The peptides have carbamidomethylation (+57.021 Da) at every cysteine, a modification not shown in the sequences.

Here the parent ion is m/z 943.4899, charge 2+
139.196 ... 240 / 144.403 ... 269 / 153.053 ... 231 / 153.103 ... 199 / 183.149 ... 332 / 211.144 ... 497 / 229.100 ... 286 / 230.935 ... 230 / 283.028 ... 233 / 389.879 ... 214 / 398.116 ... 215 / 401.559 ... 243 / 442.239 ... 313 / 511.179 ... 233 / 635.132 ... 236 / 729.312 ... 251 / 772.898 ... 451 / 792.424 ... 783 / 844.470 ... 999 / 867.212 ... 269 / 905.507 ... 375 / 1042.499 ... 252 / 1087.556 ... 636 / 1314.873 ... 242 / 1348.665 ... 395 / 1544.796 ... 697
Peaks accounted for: y7+ 844.470; y9+ +NE 1087.556; y11+ +NF 1348.665; y13+ +PV 1544.796; y13++ 772.898; b2+ +IP 211.144; b9+ 1042.499; a2+ 183.149; int PM 229.100
Proposed peptide: IPMPVNFNEPLSMLQR
Certainty: more likely than not, 70%
Other candidates: IPMPVNFNEPISMLQR, less likely, 20%
I/L variants: identical fragment masses.
Precursor neutral mass: 1884.965 Da

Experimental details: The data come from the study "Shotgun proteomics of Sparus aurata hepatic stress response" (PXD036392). Organism(s): Sparus aurata. Experimental condition: material: liver; trial: net handling; time: 45 days. The enzyme used for digestion was trypsin. Spectrometer: Q Exactive.